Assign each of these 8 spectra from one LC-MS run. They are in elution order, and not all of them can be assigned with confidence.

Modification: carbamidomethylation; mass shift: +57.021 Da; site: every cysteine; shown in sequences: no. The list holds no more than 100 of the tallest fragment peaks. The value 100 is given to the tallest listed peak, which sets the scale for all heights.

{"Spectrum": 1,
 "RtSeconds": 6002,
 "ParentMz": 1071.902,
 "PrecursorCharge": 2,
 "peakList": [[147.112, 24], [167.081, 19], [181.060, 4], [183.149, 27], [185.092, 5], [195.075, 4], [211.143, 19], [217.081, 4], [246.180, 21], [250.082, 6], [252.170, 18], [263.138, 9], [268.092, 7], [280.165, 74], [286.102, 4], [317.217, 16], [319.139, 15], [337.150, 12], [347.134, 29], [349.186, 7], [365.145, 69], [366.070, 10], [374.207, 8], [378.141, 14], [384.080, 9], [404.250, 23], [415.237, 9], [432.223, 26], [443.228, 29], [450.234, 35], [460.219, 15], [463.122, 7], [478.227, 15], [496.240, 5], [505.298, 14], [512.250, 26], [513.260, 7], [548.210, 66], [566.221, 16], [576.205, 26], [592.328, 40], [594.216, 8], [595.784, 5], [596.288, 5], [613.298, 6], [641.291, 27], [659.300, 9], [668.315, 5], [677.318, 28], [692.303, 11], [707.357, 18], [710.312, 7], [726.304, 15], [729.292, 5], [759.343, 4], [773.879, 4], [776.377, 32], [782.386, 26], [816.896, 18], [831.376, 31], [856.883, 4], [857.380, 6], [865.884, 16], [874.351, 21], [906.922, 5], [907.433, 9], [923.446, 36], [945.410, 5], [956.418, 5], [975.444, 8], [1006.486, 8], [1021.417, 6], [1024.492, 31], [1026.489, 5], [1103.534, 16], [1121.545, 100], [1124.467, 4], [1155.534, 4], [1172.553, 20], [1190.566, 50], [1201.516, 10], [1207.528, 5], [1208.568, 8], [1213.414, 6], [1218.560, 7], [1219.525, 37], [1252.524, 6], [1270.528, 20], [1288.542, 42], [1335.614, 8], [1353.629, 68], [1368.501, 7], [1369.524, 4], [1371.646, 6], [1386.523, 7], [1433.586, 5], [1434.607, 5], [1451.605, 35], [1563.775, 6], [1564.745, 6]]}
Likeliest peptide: ESS[Phospho]PLYS[Phospho]PTFS[Phospho]DSTSAVK, probable, 95%
Measured neutral mass: 2141.789 Da
Peak assignments: {"147.112": "y1+", "217.081": "b2+", "246.180": "y2+", "286.102": "b3-H3PO4+", "317.217": "y3+", "366.070": "b3-H2O+", "374.207": "int. PLY", "378.141": "int. S[Phospho]PL", "384.080": "b3+", "404.250": "y4+", "463.122": "b4-H2O+", "496.240": "b5-H3PO4+", "505.298": "y5+", "566.221": "a5+", "576.205": "b5-H2O+", "592.328": "y6+", "594.216": "b5+", "659.300": "b6-H3PO4+", "707.357": "y7+", "726.304": "y13-H3PO4++", "776.377": "y8-H3PO4+", "831.376": "y15-H3PO4++", "874.351": "y8+", "923.446": "y9-H3PO4+", "1021.417": "y9+", "1024.492": "y10-H3PO4+", "1121.545": "y11-H3PO4+", "1201.516": "y11-H2O+", "1219.525": "y11+", "1288.542": "y12-H3PO4+", "1368.501": "y12-H2O+", "1386.523": "y12+", "1451.605": "y13-H3PO4+"}

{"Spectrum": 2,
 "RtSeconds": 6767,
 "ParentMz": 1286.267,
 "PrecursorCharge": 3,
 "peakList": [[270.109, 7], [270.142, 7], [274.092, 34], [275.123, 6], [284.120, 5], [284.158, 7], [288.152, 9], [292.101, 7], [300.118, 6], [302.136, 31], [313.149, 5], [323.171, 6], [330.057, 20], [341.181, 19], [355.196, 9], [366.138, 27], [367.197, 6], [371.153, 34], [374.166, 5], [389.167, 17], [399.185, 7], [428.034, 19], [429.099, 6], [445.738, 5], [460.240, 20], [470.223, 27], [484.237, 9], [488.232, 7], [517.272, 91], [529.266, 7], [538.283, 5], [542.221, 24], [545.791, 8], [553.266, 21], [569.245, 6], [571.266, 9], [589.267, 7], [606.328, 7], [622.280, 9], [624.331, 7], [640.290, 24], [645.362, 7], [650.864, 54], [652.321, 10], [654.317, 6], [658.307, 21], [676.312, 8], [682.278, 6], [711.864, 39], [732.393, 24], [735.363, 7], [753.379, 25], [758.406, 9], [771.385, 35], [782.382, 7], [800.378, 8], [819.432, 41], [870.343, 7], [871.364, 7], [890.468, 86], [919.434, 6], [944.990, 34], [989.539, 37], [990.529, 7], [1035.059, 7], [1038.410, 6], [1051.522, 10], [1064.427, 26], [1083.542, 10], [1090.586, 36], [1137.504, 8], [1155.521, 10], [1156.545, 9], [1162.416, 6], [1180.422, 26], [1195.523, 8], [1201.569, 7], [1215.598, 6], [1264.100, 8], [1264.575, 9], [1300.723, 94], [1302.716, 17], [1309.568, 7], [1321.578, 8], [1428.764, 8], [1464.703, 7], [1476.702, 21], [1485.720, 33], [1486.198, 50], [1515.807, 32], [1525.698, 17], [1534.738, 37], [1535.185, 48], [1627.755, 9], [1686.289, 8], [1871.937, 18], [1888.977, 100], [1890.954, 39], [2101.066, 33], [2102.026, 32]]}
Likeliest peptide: TAESVTSLPSQNNGTTS[Phospho]PDPFESQPLTVASSKPSSAR selected as M+1, uncertain, 60%; alternatively TAESVTSLPSQNN[Deamidated]GT[Phospho]TSPDPFESQPLTVASSKPSSAR, outside chance, 20%; alternatively TAESVTSLPSQNNGTT[Phospho]SPDPFESQPLTVASSKPSSAR selected as M+1, outside chance, 5%; alternatively TAESVTSLPSQNNGT[Phospho]TSPDPFESQPLTVASSKPSSAR selected as M+1, outside chance, 5%
Measured neutral mass: 3855.779 Da (M+1 peak)
Peak assignments, assuming the first: {"284.120": "b3-H2O+", "302.136": "b3+", "313.149": "int. PSQ", "371.153": "b4-H2O+", "374.166": "int. NGTT", "389.167": "b4+", "445.738": "y9++", "460.240": "a5+", "470.223": "b5-H2O+", "488.232": "b5+", "517.272": "y5+", "545.791": "y11++", "571.266": "b6-H2O+", "645.362": "y6+", "650.864": "y13++", "658.307": "b7-H2O+", "676.312": "b7+", "732.393": "y7+", "758.406": "y15++", "771.385": "b8-H2O+", "819.432": "y8+", "890.468": "y9+", "944.990": "y18++", "989.539": "y10+", "1083.542": "b11-H2O+", "1090.586": "y11+", "1215.598": "b12+", "1264.100": "y24++", "1300.723": "y13+", "1428.764": "y14+", "1515.807": "y15+", "1525.698": "y29-NH3++", "1871.937": "y18-NH3+", "1888.977": "y18+", "2101.066": "y20+"}

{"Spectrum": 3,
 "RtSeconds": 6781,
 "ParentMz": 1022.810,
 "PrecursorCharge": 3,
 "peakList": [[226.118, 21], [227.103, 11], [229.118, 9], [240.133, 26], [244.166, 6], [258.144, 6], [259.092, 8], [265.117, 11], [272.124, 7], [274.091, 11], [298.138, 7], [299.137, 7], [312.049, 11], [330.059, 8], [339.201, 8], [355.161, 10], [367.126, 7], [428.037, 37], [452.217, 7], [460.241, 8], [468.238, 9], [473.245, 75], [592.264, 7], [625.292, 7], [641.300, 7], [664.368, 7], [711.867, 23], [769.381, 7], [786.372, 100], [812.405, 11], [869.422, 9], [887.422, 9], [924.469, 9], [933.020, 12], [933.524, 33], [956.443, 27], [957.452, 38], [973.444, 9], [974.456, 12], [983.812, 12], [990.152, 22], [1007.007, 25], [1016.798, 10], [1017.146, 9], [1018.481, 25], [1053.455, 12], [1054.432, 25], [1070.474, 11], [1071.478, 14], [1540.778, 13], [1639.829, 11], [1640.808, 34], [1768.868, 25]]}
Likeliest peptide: EAATLEGERPLLMEVEKN[Deamidated]S[Phospho]TPSEPGSGR selected as M+1, favoured, 70%; alternatively EAATLEGERPLLMEVEKNS[Phospho]TPSEPGSGR selected as M+2, outside chance, 15%; alternatively EAATLEGERPLLMEVEKNST[Phospho]PSEPGSGR selected as M+2, outside chance, 5%
Measured neutral mass: 3065.408 Da (M+1 peak)
Peak assignments, assuming the first: {"227.103": "int. EP", "229.118": "int. EV", "240.133": "int. EK-H2O", "258.144": "int. EK", "272.124": "b3+", "355.161": "b4-H2O+", "468.238": "b5-H2O+", "473.245": "y5+", "786.372": "y8+", "869.422": "y9-H2O+", "887.422": "y9+", "956.443": "y10-H3PO4+", "957.452": "b9+", "1016.798": "prec-NH3+++", "1054.432": "y10+", "1071.478": "y11-H3PO4+", "1540.778": "b14+", "1639.829": "b15+", "1768.868": "b16+"}

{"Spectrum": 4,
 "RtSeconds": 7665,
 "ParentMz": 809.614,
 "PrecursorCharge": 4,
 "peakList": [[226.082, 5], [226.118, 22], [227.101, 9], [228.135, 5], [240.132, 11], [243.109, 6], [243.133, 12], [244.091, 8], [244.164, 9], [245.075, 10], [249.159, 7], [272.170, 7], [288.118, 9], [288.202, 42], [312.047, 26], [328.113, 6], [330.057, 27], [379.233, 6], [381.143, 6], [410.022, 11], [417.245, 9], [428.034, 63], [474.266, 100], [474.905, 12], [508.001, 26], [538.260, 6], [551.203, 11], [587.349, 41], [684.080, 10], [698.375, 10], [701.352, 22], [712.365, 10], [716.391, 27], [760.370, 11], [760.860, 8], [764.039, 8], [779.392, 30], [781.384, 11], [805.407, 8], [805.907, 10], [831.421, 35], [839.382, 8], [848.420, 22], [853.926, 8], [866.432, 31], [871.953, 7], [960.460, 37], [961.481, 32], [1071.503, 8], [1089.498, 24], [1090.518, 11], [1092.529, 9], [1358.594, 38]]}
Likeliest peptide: IAESHLQSISNLNENQAS[Phospho]EEEDELGELR selected as M+1, outside chance, 30%; alternatively IAESHLQSIS[Phospho]N[Deamidated]LNENQASEEEDELGELR, outside chance, 20%; alternatively IAESHLQSIS[Phospho]NLN[Deamidated]ENQASEEEDELGELR, outside chance, 15%; alternatively IAESHLQSIS[Phospho]NLNENQASEEEDELGELR selected as M+1, outside chance, 15%
Measured neutral mass: 3234.427 Da (M+1 peak)
Peak assignments, assuming the first: {"226.082": "int. NE-H2O", "228.135": "int. NL", "243.109": "int. NQ", "243.133": "int. EL", "244.091": "int. NE", "245.075": "int. ED", "288.118": "int. AES", "288.202": "y2+", "417.245": "y3+", "474.266": "y4+", "538.260": "b5+", "587.349": "y5+", "698.375": "y6-H2O+", "716.391": "y6+", "760.370": "b14-NH3++", "831.421": "y7+", "848.420": "b8-H2O+", "866.432": "b8+", "960.460": "y8+", "1089.498": "y9+", "1358.594": "y12-H3PO4+"}

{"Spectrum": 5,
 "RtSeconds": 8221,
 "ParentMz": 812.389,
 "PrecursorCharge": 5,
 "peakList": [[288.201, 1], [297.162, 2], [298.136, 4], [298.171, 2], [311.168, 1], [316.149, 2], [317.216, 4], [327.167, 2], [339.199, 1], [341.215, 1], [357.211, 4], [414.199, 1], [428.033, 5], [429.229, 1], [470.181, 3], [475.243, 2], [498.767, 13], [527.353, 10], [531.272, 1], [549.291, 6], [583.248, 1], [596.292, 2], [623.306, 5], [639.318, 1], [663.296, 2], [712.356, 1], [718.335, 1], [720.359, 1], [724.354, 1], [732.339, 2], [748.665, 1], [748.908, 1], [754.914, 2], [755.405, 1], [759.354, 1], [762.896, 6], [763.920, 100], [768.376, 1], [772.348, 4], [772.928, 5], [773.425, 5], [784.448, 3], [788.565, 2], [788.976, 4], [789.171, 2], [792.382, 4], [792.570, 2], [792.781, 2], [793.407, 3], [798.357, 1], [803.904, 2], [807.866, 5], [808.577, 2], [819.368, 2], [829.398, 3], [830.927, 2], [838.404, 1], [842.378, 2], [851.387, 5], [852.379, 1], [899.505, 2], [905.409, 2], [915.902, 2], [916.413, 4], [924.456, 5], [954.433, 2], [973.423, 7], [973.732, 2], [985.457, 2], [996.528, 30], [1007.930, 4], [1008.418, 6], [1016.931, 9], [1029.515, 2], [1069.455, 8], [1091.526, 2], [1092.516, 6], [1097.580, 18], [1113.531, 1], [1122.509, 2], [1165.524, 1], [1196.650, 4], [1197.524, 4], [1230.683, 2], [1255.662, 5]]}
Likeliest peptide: KHEEVSQFKEEGDASEDSPLSSASSQAVTPDEQPILGK selected as M+1, probable, 85%
Measured neutral mass: 4056.909 Da (M+1 peak)
Peak assignments: {"298.136": "int. EVS-H2O", "298.171": "int. SPL", "316.149": "int. EVS", "317.216": "y3+", "339.199": "int. QPI", "470.181": "int. PDEQ", "498.767": "y9++", "527.353": "y5+", "549.291": "y10++", "623.306": "b5+", "772.348": "b13++", "784.448": "y7+", "807.866": "b14++", "808.577": "prec-H2O^5", "838.404": "b7+", "842.378": "b15-H2O++", "851.387": "b15++", "915.902": "b16++", "954.433": "b27+++", "973.423": "b17++", "985.457": "b8+", "996.528": "y9+", "1007.930": "b18-H2O++", "1008.418": "b18-NH3++", "1016.931": "b18++", "1097.580": "y10+", "1165.524": "b21++", "1196.650": "y11+"}

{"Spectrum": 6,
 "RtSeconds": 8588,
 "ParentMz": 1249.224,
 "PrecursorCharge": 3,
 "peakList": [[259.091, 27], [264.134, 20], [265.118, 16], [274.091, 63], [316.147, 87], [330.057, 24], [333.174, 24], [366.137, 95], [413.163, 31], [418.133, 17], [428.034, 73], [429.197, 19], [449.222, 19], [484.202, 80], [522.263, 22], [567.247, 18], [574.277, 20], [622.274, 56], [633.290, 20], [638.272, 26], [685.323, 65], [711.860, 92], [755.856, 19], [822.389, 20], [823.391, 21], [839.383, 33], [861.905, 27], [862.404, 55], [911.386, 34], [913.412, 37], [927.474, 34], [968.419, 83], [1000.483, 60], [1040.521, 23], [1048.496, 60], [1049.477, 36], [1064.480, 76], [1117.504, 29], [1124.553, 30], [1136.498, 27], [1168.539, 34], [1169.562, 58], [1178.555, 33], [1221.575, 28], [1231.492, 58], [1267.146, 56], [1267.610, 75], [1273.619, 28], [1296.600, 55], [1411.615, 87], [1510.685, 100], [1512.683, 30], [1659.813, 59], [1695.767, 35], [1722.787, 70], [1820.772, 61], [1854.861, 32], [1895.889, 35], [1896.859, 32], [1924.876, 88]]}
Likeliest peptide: GISEDSHLESLQDVGQSAAPTFM[Oxidation]IS[Phospho]PETVTGMGEK selected as M+1, probable, 90%
Measured neutral mass: 3744.650 Da (M+1 peak)
Peak assignments: {"316.147": "y3-NH3+", "333.174": "y3+", "484.202": "b5-H2O+", "622.274": "y6+", "755.856": "b14++", "822.389": "y8+", "823.391": "y8+ M+1", "839.383": "b8+", "861.905": "y16-H3PO4++", "862.404": "y16-H3PO4++ M+1", "968.419": "b9+", "1048.496": "y10+", "1117.504": "y11-H3PO4+", "1168.539": "b11+", "1296.600": "b12+", "1411.615": "b13+", "1510.685": "b14+", "1512.683": "b28++", "1695.767": "b16+", "1722.787": "y16-H3PO4+", "1820.772": "y16+", "1924.876": "b19+"}

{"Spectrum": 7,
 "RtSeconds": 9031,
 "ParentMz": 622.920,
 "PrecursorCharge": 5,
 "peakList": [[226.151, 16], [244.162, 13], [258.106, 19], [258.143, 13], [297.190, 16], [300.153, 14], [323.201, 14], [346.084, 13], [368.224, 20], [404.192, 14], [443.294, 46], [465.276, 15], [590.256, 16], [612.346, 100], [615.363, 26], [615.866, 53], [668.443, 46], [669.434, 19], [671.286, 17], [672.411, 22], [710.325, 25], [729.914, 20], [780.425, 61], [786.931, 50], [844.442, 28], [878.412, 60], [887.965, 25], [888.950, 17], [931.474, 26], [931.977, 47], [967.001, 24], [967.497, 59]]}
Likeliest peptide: AKS[Phospho]PVFPALGEASSDDDLFQSAKPKPAKK selected as M+1, probable, 90%
Measured neutral mass: 3109.564 Da (M+1 peak)
Peak assignments: {"258.106": "int. GEA", "297.190": "int. AKP", "300.153": "int. LGE", "346.084": "int. DDD", "404.192": "b7++", "443.294": "y4+", "465.276": "b5-H3PO4+", "612.346": "b6-H3PO4+", "615.363": "y11++", "615.866": "y11++ M+1", "668.443": "y6+", "710.325": "b6+", "780.425": "b8-H3PO4+", "786.931": "y14++", "844.442": "y15++", "878.412": "b8+", "887.965": "y16++", "931.474": "y17++", "931.977": "y17++ M+1", "967.001": "y18++", "967.497": "y18++ M+1"}

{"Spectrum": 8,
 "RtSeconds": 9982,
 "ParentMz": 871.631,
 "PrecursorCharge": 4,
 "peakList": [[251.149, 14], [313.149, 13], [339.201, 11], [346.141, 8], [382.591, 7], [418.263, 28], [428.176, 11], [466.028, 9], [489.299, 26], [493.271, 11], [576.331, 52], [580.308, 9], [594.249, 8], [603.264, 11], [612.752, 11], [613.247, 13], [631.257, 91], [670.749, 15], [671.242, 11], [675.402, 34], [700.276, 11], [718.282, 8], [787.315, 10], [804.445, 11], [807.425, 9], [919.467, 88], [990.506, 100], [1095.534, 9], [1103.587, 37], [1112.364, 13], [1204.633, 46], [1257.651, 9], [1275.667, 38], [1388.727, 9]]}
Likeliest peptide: HLS[Phospho]NVSS[Phospho]T[Phospho]GSIDMVDSPQLATLADEVSASLAK, outside chance, 15%; alternatively HLS[Phospho]NVSS[Phospho]TGS[Phospho]IDMVDSPQLATLADEVSASLAK, outside chance, 15%; alternatively HLS[Phospho]NVS[Phospho]S[Phospho]TGSIDMVDSPQLATLADEVSASLAK, outside chance, 15%; alternatively HLS[Phospho]NVS[Phospho]STGS[Phospho]IDMVDSPQLATLADEVSASLAK, outside chance, 10%
Measured neutral mass: 3482.495 Da
Peak assignments, assuming the first: {"251.149": "b2+", "313.149": "int. SPQ", "339.201": "int. PQL", "346.141": "int. DMV", "418.263": "y4+", "428.176": "int. DSPQ", "489.299": "y5+", "576.331": "y6+", "603.264": "a5+", "613.247": "b5-H2O+", "631.257": "b5+", "670.749": "b12-H3PO4++", "675.402": "y7+", "700.276": "b6-H2O+", "718.282": "b6+", "787.315": "b7-H3PO4+", "804.445": "y8+", "919.467": "y9+", "990.506": "y10+", "1103.587": "y11+", "1112.364": "b10-H3PO4+", "1204.633": "y12+", "1257.651": "y13-H2O+", "1275.667": "y13+"}

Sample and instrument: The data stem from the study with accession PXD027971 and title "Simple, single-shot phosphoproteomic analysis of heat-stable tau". Organisms in this study: Macaca mulatta and Rattus norvegicus. Proteolysis: trypsin. Instrument = Q Exactive.